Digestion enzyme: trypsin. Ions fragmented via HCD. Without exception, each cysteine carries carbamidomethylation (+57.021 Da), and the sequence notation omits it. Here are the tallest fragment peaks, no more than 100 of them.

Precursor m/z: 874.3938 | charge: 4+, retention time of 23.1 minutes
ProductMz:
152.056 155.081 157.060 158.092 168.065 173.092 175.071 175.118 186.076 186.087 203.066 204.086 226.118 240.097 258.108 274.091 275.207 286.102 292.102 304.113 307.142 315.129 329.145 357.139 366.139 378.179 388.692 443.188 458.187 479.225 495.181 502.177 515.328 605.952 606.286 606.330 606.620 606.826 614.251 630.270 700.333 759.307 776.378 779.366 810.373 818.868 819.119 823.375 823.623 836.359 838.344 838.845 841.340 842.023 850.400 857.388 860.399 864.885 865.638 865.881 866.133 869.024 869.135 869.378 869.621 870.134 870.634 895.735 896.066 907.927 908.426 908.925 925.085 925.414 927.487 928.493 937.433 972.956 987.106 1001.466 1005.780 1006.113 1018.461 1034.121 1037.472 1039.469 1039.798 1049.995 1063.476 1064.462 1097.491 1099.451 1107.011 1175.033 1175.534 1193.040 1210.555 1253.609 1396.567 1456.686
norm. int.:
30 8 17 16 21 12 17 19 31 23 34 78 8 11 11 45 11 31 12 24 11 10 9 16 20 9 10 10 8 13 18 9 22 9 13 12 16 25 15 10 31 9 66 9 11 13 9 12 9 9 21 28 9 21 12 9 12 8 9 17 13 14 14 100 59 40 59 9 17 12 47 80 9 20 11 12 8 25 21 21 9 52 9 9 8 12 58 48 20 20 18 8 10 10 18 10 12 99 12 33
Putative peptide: NAEQNGPVDGQGDNPGPQAAEQGTDTAVPSDSDKK (probable, 90%)
Precursor error: -0.1 ppm; Explained intensity: 20%; Bond coverage: 14 of 34; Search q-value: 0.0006; Measured neutral mass: 3493.546 Da; Residues the ladder does not order: N1-A2, N5-G6, P7-V8, G10-Q11, G12-D13, P17-Q18, A19-V28, P29-D33
Fragment ions:
275.207	y2
776.378	y7
388.692	y7++
860.399	y17++
972.956	y19++
1001.466	y20++
1049.995	y21++
700.333	y21+++
1107.011	y22++
1193.040	y24++
857.388	y26+++
895.735	y27+++
186.087	b2
315.129	b3
443.188	b4
614.251	b6
810.373	b8
1396.567	b14
158.092	a2
870.134	p-NH3++++
896.066	y27+++ M+1